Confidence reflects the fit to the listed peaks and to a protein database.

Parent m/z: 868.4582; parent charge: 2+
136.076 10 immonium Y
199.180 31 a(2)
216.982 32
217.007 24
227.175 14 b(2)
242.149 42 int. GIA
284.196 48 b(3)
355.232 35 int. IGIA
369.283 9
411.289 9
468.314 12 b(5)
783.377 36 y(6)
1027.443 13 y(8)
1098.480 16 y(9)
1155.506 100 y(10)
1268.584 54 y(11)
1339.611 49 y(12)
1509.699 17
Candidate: LIGIALGAEDYVTNMR
How sure: 99%
PTMs: none; Molecular formula: C76H126N20O24S; Monoisotopic mass: 1734.8975 Da; Mass error: +2.5 ppm; Share of listed intensity explained: 83%; Taxon: Streptococcus mutans; Precursor neutral mass: 1734.902 Da; Residues the ladder does not order: E9-D10, Y11-R16

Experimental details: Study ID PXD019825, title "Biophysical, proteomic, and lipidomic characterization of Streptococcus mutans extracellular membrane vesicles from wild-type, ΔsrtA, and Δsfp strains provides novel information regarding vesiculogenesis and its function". The specimen is from Streptococcus mutans serotype C. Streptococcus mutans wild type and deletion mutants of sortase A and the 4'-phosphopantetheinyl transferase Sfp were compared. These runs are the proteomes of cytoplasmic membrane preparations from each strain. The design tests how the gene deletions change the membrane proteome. Sample conditions: material: cytoplasmic membrane; medium: Terleckyj defined medium; genotype: sfp deletion. The protease used was trypsin. Measurements were performed with Q Exactive HF as the instrument.